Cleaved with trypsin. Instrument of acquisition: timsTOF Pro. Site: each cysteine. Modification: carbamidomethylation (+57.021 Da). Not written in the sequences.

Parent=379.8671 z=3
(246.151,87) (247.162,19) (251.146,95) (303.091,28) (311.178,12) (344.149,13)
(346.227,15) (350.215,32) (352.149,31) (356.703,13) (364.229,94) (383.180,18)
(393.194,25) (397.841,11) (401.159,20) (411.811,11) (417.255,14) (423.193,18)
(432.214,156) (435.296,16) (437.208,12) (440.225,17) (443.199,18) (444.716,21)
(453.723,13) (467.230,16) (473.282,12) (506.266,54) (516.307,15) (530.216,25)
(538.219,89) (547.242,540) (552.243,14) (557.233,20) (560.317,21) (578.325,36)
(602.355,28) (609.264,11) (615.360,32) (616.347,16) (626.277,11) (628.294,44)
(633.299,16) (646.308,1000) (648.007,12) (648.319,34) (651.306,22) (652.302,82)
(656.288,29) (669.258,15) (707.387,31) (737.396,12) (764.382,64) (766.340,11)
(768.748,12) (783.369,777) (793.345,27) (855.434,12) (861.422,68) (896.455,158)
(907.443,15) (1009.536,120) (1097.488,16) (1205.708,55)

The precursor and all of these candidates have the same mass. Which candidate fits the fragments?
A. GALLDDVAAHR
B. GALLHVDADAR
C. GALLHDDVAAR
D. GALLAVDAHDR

Answer: B (GALLHVDADAR).

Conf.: almost certain, 99%
Annotated peaks: 246.151 y2 | 251.146 int(LH) | 344.149 y3-NH3 | 350.215 int(LHV) | 364.229 int(LLH) | 383.180 y7-H2O 2+ | 423.193 int(HVDA) | 432.214 y4 | 530.216 y5-NH3 | 547.242 y5 | 628.294 y6-H2O | 646.308 y6 | 766.340 y7-NH3 | 783.369 y7 | 896.455 y8 | 1009.536 y9